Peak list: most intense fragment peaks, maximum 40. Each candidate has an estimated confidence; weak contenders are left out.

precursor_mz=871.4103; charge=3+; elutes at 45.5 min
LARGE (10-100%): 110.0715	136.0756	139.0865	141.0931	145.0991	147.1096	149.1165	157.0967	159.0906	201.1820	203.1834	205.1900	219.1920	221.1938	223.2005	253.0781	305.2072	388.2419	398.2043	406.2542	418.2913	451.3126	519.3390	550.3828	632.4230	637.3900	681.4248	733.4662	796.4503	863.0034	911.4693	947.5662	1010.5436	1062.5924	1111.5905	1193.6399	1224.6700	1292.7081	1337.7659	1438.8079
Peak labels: 451.3126 = y1+; 637.3900 = y2+; 110.0715 = immonium H; 136.0756 = immonium Y; 159.0906 = immonium W
Candidate: FPDHYVHLGGDEVDFSC(+57.02)WK(+304.21)
Posterior probability: 60%
Precursor neutral mass: 2611.209 Da

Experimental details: The sample is from Penaeus vannamei. Conditions of this sample: material: hepatopancreas; treatment: white spot syndrome virus infection; time: 12 h post infection. The proteins underwent trypsin digestion. Data were collected on Q Exactive HF.